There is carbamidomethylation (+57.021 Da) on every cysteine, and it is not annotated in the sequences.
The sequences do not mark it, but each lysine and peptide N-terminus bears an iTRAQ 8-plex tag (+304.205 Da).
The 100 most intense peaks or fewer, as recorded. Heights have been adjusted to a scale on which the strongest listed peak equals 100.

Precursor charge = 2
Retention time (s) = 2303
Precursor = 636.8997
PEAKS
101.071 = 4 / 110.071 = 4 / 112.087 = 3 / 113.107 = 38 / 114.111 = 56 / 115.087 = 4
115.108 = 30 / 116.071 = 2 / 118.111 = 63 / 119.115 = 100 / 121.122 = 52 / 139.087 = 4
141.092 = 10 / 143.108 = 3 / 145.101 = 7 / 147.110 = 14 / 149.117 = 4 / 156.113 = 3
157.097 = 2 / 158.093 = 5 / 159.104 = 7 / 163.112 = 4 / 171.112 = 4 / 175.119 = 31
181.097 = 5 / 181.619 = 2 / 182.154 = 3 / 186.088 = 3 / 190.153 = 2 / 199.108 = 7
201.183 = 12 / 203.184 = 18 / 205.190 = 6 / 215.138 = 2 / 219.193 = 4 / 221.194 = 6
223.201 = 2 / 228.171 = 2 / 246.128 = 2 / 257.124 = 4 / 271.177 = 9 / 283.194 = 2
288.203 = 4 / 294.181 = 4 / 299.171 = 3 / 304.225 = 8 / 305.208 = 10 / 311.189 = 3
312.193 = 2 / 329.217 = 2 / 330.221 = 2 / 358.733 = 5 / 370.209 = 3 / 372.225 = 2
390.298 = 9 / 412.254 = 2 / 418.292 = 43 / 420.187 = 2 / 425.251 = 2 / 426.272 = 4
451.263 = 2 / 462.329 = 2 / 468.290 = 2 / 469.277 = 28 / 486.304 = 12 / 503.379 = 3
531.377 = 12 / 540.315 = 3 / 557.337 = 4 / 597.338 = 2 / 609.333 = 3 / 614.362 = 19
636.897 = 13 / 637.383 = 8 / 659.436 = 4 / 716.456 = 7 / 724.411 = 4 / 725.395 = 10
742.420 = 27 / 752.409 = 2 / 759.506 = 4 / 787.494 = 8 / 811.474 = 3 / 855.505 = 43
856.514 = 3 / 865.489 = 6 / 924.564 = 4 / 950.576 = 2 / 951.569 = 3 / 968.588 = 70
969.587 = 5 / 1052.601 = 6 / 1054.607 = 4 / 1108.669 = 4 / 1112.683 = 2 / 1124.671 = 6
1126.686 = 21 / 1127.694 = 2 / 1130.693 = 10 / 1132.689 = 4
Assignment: LIQGAPTIR 0.99
PTMs: only the fixed ones; Molecular formula: C50[13C]7H101N16[15N]O15; Bonds covered: 7 of 8; Precursor neutral mass: 1271.785 Da; Residues the ladder does not order: P6-T7
Annotated peaks: Q immonium at 101.071, R-NH3 immonium at 112.087, reporter ion at 113.107, reporter ion at 114.111, reporter ion at 115.108, reporter ion at 118.111, reporter ion at 119.115, reporter ion at 121.122, y1-NH3 at 158.093, internal PT-CO at 171.112, y1 at 175.119, internal PT-H2O at 181.097, internal QG at 186.088, internal PT at 199.108, internal TI at 215.138, internal QGA at 257.124, y2-NH3 at 271.177, y2 at 288.203, internal PTI-H2O at 294.181, y6-NH3++ at 299.171, internal PTI at 312.193, internal IQGA at 370.209, y3-NH3 at 372.225, a1 at 390.298, b1 at 418.292, y4-H2O at 468.290, y4-NH3 at 469.277, y4 at 486.304, a2 at 503.379, b2 at 531.377, y5-NH3 at 540.315, y5 at 557.337, y6-NH3 at 597.338, y6 at 614.362, precursor++ at 636.897, b3 at 659.436, b4 at 716.456, y7-H2O at 724.411, y7-NH3 at 725.395, y7 at 742.420, a5 at 759.506, b5 at 787.494, y8 at 855.505, y8 iso1 at 856.514, b7-NH3 at 968.588, b7-NH3 iso1 at 969.587

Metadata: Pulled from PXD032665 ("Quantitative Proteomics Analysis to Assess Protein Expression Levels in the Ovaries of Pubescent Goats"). Organism of origin: Capra hircus. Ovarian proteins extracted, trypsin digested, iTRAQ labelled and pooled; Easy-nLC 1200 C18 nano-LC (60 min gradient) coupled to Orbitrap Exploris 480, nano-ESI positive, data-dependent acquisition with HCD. Peptides were generated by digestion with trypsin.